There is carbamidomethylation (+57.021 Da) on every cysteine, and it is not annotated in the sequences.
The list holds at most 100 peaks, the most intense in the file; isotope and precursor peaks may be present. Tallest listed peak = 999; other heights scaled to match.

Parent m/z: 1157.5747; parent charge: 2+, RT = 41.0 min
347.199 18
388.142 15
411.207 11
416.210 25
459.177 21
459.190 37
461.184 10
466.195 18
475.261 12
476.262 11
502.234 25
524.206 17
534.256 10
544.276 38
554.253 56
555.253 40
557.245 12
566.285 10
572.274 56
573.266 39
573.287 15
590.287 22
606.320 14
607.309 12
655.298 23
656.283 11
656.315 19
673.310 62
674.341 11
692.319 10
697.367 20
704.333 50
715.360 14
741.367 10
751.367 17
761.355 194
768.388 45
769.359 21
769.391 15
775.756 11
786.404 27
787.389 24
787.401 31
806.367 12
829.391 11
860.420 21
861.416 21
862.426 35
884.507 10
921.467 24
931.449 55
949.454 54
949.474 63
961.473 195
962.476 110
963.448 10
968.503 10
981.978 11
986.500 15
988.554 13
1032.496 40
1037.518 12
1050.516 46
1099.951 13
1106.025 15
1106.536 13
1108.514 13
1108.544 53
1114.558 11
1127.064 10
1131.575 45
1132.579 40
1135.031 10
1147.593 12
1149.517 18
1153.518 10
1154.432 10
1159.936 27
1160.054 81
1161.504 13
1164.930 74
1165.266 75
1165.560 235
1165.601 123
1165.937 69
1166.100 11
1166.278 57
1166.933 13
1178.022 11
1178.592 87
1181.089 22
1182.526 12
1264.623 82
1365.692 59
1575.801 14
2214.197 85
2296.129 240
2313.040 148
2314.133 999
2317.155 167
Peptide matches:
  ASANDITLYTVGFTVGNDQTAR: 0.99
Calculated mass: 2313.1237 Da
Precursor error: +4.8 ppm
Intensity explained: 57%
Bond coverage: 15 of 21
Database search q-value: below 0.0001
From protein: TadG/vWA-family protein CpaL (cpaL, A0A0H3C404)
Location: 565-586
Order not fixed by the main ion series: A1-D5, T20-R22
Peak annotations: 2314.133 p, 1165.560 y11, 961.473 y9, 761.355 y7, 962.476 y9 isotope, 1264.623 y12, 673.310 b7, 1365.692 y13, 554.253 b6-H2O, 572.274 b6, 931.449 b9-H2O, 949.454 b9, 1108.544 y10, 704.333 y6, 1050.516 b10, 768.388 b8-H2O, 1131.575 b11-H2O, 555.253 b6-H2O isotope, 1032.496 b10-H2O, 1132.579 b11-H2O isotope, 573.266 y5-NH3, 544.276 a6, 786.404 b8, 921.467 a9, 655.298 b7-H2O, 590.287 y5, 769.359 b8-NH3, 459.177 b5, 860.420 y8, 347.199 y3, 769.391 b8-H2O isotope, 475.261 y4, 656.283 b7-NH3, 674.341 y13-H2O^2+

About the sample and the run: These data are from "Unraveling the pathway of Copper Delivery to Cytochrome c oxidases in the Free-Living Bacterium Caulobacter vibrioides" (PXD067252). The sample material stems from Caulobacter vibrioides NA1000. Washed cell pellets lysed by pressure disruption with 0.01% SDS; FASP with DTT/iodoacetamide and overnight trypsin digestion; nanoElute C18 25 cm nano-LC coupled to timsTOF Pro, DDA-PASEF, Mascot search. Experimental condition: strain: NA1000; material: whole cells. Cleaved with trypsin. These spectra were measured on timsTOF Pro.